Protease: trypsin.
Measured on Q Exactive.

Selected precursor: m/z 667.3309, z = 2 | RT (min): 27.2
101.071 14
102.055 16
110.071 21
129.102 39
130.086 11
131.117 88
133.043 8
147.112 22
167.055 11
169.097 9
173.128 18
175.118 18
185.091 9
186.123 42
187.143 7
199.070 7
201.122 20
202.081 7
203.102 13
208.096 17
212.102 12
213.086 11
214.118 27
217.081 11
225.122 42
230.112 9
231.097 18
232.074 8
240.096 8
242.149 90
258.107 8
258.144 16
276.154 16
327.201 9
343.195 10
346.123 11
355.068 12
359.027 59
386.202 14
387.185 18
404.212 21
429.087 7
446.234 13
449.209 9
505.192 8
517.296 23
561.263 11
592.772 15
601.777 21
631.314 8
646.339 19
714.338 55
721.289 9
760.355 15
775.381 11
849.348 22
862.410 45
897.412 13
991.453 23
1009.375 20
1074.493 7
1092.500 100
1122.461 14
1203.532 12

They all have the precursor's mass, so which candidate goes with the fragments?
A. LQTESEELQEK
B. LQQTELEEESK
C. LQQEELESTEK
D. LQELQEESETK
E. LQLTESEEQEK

Answer: A
Series b and y, matched ions: 11 for A, 3 for B, 4 for C, 3 for D and 5 for E.

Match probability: 99%
Fragment ions: immonium Q at 101.071, immonium E at 102.055, y(1)-H2O at 129.102, y(1)-NH3 at 130.086, y(1) at 147.112, b(2)-NH3 at 225.122, b(2) at 242.149, y(2)-H2O at 258.144, y(2) at 276.154, b(3) at 343.195, internal ESE at 346.123, y(3)-H2O at 386.202, y(3)-NH3 at 387.185, y(3) at 404.212, y(4) at 517.296, y(10)-H2O++ at 601.777, y(5) at 646.339, y(6) at 775.381, y(7) at 862.410, y(8) at 991.453, y(9)-H2O at 1074.493, y(9) at 1092.500, y(10)-NH3 at 1203.532